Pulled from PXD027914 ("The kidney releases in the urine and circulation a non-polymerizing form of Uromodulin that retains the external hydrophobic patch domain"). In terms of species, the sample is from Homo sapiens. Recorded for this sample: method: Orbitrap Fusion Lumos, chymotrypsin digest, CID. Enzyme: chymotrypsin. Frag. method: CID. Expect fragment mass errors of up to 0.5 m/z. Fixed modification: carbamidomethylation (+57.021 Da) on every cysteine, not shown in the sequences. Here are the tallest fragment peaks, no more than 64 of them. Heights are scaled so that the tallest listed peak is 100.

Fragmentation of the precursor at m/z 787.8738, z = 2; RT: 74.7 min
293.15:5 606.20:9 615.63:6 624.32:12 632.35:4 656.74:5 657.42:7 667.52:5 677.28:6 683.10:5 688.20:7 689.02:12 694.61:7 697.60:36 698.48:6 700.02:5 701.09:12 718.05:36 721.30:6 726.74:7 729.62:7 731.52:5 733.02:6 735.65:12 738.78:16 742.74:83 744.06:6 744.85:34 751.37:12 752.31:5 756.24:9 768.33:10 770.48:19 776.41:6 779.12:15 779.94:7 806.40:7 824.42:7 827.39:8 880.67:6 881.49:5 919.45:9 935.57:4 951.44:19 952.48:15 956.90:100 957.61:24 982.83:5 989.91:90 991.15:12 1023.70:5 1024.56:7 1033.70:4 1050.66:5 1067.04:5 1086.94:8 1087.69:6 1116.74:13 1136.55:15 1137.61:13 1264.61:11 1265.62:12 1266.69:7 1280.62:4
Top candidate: FM[Oxidation]ETVAEKALQEY, 99%
Calculated monoisotopic mass: 1573.7334 Da | Error: -0.2 ppm | Intensity explained: 22% | Cleavages seen: 8 of 12 | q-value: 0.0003 | Termini: one end was not made by the enzyme | Stretches of unproven order: F1-M2, E3-T4, A6-E7, A9-L10
Interpreted peaks:
293.15 5 y2-H2O
606.20 9 b5-H2O
615.63 6 none
624.32 12 b5
632.35 4 none
656.74 5 none
657.42 7 none
667.52 5 none
677.28 6 b6-H2O
683.10 5 none
688.20 7 none
689.02 12 none
694.61 7 none
697.60 36 b12^2
698.48 6 none
700.02 5 none
701.09 12 none
718.05 36 none
721.30 6 none
726.74 7 none
729.62 7 none
731.52 5 none
733.02 6 none
735.65 12 none
738.78 16 none
742.74 83 none
744.06 6 none
744.85 34 none
751.37 12 y6
752.31 5 y6 M+1
756.24 9 none
768.33 10 none
770.48 19 none
776.41 6 none
779.12 15 parent-H2O^2
779.94 7 none
806.40 7 b7-H2O
824.42 7 b7
827.39 8 none
880.67 6 none
881.49 5 none
919.45 9 none
935.57 4 none
951.44 19 y8
952.48 15 b8
956.90 100 none
957.61 24 none
982.83 5 none
989.91 90 none
991.15 12 none
1023.70 5 none
1024.56 7 none
1033.70 4 none
1050.66 5 y9
1067.04 5 none
1086.94 8 none
1087.69 6 none
1116.74 13 none
1136.55 15 b10
1137.61 13 b10 M+1
1264.61 11 b11
1265.62 12 none
1266.69 7 none
1280.62 4 y11